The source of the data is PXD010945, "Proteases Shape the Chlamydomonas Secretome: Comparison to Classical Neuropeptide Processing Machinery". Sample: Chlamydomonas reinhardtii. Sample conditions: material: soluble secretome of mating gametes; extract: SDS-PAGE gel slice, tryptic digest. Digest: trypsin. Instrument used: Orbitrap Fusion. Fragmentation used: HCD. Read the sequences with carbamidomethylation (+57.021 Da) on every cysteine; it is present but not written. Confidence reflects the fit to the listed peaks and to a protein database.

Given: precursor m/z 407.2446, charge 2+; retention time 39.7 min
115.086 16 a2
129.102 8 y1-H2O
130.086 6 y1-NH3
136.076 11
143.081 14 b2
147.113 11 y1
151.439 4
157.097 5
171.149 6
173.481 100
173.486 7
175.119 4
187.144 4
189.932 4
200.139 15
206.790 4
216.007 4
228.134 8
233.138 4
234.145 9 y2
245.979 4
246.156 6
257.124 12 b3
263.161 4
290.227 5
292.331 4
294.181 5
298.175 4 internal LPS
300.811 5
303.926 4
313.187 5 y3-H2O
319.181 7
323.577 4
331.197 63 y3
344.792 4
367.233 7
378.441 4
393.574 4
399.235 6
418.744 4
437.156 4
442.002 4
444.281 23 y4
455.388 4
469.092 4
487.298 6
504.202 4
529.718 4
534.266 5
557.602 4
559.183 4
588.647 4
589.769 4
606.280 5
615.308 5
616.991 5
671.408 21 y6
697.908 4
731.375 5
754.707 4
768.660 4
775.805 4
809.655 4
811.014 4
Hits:
- AANILPSK, secure
Molecular formula: C36H64N10O11 | Monoisotopic mass: 812.4756 Da | Precursor error: -1.2 ppm | Backbone bonds with an ion: 6 of 7 | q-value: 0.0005 | Protein's organism: Chlamydomonas reinhardtii | Order not shown by the fragments: none